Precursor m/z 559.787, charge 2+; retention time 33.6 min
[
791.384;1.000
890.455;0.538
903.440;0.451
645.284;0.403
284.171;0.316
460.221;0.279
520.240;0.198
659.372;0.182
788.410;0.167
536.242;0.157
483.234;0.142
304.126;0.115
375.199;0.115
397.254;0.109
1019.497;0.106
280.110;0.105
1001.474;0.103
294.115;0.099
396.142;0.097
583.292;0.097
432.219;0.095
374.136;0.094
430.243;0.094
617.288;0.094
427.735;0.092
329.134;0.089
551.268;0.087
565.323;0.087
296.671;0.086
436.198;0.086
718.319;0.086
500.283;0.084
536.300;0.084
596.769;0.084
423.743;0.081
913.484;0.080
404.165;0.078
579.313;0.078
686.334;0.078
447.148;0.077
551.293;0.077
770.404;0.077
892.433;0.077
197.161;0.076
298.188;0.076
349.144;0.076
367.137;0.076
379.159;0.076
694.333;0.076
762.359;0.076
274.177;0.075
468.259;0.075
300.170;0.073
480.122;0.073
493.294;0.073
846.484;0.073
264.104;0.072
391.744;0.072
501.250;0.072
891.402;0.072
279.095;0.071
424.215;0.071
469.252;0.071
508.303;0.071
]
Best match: VEVSC(cam)FIHK
Match confidence: near certain, 98%
Could also be: none in contention
Modifications: carbamidomethylation on C5
Chemical formula: C50H79N13O14S
Matched intensity: 27%
Backbone bonds with an ion: 5 of 8
Precursor neutral mass: 1117.559 Da
Residues the ladder does not order: S4-F6, H8-K9
Annotated peaks: 791.384 y6, 890.455 y7, 284.171 y2, 397.254 y3, 1019.497 y8, 551.268 precursor-17^2+, 501.250 y8-18^2+

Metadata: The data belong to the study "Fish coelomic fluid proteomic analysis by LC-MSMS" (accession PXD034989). Enzymatic digestion was performed using trypsin. For these measurements the instrument was timsTOF Pro.